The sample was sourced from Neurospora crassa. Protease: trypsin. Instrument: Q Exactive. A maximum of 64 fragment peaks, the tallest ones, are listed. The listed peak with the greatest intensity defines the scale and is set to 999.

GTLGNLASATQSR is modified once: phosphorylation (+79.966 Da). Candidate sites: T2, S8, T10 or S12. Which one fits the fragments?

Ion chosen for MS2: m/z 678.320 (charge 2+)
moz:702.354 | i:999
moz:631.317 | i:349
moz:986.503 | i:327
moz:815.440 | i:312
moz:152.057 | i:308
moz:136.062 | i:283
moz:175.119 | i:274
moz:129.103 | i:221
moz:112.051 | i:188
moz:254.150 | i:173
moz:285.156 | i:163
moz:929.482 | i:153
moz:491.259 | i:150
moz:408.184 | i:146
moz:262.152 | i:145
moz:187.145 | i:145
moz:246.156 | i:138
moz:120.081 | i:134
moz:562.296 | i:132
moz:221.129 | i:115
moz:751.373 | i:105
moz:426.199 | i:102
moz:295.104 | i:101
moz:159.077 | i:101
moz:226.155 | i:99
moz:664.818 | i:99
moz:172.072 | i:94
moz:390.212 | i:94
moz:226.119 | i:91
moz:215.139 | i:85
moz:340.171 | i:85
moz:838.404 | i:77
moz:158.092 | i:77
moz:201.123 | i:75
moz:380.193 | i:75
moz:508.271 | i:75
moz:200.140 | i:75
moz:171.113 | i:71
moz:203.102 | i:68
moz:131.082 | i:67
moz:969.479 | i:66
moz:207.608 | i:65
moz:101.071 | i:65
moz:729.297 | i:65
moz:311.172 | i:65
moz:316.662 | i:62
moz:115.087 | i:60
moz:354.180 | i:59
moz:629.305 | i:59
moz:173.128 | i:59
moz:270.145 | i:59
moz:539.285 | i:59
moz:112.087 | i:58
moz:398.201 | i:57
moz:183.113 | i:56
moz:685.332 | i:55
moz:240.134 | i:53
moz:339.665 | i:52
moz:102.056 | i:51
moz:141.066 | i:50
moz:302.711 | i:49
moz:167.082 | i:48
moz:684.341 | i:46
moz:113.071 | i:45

GTLGNLAS[+79.9663]ATQSR, with S8 as the site. Ion evidence (y4 at 491.259 and y5 at 562.296) fits S8, not T10. S8 accounts for y2 at 262.152, y4 at 491.259 and y5 at 562.296, which S12 cannot do. Checked against b2 at 159.077 and y6 at 729.297: S8 fits, no fit for T2.

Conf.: confident
Assigned peaks: 702.354 = y7-H3PO4; 631.317 = y6-H3PO4; 986.503 = y10-H3PO4; 815.440 = y8-H3PO4; 175.119 = y1; 254.150 = b3-H2O; 285.156 = internal LGN; 929.482 = y9-H3PO4; 491.259 = y4; 262.152 = y2; 187.145 = internal TL-CO; 562.296 = y5; 426.199 = b5-NH3; 159.077 = b2; 172.072 = internal GN; 390.212 = y3; 215.139 = internal TL; 158.092 = y1-NH3; 171.113 = internal LG; 131.082 = a2; 101.071 = imm Q; 729.297 = y6; 311.172 = b4-H2O; 539.285 = b6-NH3; 112.087 = imm R-NH3; 141.066 = b2-H2O